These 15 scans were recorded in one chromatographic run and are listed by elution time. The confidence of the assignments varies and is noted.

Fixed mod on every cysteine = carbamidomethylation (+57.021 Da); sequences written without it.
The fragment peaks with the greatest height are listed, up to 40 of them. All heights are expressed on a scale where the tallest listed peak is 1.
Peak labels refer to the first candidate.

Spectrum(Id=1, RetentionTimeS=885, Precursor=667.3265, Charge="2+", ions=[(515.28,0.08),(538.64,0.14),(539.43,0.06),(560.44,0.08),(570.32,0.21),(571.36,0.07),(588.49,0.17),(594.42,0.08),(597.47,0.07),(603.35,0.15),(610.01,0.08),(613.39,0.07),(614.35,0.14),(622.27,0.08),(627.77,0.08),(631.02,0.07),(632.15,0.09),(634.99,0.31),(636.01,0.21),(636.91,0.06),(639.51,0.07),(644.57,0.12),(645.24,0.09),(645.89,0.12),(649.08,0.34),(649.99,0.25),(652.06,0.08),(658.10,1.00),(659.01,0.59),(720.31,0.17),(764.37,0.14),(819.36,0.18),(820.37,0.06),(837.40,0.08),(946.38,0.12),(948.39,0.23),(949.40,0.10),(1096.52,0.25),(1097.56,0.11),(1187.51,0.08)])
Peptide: not identified

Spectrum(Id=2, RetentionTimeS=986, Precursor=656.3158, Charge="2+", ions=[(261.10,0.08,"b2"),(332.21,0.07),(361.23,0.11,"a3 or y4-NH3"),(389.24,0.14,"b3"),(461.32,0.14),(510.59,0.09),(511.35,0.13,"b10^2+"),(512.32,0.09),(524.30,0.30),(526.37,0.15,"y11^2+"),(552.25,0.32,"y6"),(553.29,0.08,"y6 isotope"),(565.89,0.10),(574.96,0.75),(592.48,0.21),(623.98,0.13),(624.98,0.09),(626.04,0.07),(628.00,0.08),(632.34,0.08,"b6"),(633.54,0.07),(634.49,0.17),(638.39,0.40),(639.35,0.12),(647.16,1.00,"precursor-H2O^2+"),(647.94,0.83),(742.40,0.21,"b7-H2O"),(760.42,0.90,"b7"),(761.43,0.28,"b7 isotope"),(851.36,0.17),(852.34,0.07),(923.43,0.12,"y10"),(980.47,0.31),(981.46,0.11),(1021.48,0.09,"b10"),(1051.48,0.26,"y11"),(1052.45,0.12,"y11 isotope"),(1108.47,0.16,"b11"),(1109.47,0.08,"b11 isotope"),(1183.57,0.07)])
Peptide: (ac)-M(ox)AKAGDKSSSSGK (confidence 0.80); another sequence or form (confidence 0.20)

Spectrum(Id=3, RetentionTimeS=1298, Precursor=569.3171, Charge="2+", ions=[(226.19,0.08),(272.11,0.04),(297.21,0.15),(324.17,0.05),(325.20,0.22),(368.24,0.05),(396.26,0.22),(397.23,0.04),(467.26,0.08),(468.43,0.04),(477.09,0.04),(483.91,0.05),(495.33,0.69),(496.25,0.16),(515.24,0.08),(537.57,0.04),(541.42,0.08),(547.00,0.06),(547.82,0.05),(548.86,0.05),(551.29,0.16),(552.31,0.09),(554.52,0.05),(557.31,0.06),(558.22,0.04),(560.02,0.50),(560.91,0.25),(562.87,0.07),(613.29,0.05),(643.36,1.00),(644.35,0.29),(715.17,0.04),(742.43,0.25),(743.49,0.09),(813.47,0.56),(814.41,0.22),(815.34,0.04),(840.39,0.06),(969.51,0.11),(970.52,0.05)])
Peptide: not identified

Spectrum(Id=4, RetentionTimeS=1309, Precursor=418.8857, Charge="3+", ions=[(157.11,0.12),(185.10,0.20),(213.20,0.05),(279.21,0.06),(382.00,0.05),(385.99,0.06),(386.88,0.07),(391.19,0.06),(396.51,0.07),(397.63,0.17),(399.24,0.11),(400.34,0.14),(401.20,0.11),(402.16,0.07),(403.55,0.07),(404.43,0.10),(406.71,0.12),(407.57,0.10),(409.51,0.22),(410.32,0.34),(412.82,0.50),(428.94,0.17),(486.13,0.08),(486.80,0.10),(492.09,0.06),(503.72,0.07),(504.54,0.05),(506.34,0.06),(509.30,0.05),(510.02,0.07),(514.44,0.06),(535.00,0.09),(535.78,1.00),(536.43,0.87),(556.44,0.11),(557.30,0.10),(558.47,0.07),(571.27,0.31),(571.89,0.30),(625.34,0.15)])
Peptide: none found

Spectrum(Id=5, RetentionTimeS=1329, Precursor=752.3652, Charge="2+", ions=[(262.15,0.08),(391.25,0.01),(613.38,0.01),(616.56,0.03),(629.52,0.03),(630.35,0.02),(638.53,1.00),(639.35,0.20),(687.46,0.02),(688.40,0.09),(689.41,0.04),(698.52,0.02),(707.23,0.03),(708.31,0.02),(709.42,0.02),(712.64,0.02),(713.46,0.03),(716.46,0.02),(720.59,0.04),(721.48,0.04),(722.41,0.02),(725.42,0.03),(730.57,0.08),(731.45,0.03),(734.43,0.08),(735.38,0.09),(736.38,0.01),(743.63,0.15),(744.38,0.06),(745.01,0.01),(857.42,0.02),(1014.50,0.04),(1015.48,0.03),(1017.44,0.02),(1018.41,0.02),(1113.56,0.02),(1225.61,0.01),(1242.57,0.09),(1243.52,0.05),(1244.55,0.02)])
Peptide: no confident match

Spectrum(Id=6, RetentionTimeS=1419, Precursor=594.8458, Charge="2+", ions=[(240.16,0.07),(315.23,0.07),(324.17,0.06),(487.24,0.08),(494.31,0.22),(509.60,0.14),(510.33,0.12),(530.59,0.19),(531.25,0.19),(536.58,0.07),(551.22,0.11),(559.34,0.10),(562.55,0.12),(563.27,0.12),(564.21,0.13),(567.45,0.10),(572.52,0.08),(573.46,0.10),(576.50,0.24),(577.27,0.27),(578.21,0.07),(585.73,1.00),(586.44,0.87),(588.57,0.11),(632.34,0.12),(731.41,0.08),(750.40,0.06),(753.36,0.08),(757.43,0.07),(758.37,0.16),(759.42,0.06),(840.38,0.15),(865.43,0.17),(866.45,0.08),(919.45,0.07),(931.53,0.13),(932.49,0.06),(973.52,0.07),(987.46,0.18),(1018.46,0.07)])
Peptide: unassigned

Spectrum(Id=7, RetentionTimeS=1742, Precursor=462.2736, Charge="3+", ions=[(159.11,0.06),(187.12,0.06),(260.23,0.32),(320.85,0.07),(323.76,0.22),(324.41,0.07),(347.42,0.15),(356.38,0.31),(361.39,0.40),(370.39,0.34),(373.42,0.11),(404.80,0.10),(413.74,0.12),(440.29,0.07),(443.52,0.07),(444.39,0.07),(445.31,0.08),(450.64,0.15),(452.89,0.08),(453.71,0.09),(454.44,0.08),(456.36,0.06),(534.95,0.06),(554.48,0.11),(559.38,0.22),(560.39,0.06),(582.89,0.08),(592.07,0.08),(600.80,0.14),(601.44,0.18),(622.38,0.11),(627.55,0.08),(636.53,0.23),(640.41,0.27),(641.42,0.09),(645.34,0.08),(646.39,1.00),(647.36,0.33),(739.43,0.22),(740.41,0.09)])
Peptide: no confident match

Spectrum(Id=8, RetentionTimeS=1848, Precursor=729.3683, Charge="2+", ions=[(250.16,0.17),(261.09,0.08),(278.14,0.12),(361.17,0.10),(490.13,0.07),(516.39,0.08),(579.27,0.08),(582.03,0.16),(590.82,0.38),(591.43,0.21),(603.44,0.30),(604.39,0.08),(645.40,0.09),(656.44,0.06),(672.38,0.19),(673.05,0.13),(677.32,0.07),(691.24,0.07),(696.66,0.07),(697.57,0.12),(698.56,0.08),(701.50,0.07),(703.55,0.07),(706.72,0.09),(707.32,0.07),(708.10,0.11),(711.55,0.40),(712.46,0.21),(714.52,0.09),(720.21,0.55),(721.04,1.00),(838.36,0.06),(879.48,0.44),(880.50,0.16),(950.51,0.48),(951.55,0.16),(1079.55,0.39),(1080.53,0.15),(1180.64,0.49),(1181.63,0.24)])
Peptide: no reliable match

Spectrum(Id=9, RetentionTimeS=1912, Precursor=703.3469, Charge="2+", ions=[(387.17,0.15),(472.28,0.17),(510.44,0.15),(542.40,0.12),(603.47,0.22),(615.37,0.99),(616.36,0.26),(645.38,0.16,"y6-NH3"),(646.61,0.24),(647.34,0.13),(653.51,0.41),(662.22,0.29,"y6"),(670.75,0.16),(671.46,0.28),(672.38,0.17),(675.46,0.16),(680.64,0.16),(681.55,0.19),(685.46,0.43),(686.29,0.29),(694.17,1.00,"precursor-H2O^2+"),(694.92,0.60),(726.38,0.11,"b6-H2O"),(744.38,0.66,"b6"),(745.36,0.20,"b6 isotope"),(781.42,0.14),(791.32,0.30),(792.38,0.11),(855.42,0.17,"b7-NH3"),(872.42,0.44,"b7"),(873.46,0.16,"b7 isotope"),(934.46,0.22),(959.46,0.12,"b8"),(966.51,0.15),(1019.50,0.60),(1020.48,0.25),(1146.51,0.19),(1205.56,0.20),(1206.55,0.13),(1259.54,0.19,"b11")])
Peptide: QEMARQKSGNEK (confidence 0.60); another sequence or form (confidence 0.40)

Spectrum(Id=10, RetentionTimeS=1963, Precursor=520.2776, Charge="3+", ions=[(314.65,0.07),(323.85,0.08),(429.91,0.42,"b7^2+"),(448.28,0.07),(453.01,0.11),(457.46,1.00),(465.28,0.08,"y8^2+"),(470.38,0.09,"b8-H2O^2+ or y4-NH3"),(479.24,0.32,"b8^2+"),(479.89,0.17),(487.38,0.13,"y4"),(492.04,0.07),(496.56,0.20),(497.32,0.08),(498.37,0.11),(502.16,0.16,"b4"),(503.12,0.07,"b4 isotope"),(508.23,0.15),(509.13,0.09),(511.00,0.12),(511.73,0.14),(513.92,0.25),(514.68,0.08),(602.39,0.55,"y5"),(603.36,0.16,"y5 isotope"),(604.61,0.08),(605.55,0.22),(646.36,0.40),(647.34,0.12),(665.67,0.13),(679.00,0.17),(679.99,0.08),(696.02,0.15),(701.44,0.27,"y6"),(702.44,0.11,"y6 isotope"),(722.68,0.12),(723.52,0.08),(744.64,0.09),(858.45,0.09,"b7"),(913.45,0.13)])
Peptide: SLDWQIDVDLLNK (confidence 0.85); another sequence or form (confidence 0.15)
Formula: C70H111N17O23 | Calculated mass: 1557.8039 Da | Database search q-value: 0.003

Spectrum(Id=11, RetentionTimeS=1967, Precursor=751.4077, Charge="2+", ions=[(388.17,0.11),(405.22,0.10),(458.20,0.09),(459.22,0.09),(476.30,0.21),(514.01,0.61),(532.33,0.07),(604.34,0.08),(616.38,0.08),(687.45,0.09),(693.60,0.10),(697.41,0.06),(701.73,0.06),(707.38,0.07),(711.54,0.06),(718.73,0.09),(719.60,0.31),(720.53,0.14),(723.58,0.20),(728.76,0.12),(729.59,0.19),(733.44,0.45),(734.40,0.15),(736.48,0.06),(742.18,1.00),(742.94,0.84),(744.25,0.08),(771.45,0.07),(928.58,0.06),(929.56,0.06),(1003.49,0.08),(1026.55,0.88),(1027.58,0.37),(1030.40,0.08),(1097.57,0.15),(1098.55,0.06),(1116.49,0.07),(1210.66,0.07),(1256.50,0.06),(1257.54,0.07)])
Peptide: unidentified

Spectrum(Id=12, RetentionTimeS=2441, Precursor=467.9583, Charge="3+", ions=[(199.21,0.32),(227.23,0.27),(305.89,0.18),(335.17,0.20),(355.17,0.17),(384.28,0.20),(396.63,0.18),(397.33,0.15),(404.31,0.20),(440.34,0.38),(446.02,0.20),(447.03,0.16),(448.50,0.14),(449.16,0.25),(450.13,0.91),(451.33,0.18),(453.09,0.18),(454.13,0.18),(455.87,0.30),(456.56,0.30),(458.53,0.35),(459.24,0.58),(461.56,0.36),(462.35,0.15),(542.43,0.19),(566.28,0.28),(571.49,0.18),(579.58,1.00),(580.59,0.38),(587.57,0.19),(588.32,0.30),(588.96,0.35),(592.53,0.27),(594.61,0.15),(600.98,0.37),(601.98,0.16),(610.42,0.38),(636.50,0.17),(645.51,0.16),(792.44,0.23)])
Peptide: no confident match

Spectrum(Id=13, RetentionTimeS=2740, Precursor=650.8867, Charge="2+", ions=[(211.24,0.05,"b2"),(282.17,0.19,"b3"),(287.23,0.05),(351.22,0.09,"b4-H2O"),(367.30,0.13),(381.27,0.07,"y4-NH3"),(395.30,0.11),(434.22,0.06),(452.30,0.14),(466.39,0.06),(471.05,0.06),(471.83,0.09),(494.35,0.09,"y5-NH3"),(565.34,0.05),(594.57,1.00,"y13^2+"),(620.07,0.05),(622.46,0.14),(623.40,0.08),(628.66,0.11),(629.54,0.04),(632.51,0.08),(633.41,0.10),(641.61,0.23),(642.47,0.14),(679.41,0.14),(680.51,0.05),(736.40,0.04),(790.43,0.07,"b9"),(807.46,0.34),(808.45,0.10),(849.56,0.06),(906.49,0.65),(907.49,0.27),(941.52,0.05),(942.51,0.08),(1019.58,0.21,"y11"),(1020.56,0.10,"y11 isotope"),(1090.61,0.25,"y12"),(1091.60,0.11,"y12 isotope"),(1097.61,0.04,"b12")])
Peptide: LPASGLPGPLPPGK (confidence 0.60); another sequence or form (confidence 0.40)

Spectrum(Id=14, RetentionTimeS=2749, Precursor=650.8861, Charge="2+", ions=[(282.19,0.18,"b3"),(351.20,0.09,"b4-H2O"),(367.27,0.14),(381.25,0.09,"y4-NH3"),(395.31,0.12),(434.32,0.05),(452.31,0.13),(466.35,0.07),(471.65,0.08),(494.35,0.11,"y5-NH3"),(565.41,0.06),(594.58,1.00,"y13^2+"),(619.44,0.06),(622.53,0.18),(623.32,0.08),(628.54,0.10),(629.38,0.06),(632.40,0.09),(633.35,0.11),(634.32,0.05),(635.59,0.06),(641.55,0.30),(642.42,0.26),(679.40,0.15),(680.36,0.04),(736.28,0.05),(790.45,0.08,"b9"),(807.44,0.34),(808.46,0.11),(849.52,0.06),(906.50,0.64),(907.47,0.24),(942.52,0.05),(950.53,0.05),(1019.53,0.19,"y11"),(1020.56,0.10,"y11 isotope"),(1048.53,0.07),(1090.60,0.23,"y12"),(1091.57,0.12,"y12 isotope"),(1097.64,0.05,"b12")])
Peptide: LPASGLPGPLPPGK (confidence 0.65); another sequence or form (confidence 0.35)

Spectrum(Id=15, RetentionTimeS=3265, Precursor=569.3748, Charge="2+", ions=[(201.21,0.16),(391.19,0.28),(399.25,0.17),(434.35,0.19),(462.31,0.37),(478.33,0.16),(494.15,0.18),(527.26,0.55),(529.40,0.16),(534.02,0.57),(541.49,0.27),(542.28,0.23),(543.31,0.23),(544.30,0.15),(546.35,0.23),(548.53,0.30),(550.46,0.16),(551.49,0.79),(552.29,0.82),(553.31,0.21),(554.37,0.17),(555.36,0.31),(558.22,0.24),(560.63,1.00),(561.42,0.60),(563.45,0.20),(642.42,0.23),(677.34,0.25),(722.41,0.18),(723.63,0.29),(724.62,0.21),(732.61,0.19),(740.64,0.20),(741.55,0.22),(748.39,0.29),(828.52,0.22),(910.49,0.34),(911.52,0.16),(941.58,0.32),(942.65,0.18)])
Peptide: unassigned

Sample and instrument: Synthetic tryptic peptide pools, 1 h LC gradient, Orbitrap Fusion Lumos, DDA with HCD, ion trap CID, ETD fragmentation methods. Sample details: run type: standard; material: synthetic tryptic peptide pool. Tandem mass spectra were obtained by CID. Expect fragment mass errors of up to 0.5 m/z. The sample consists of synthetic peptides.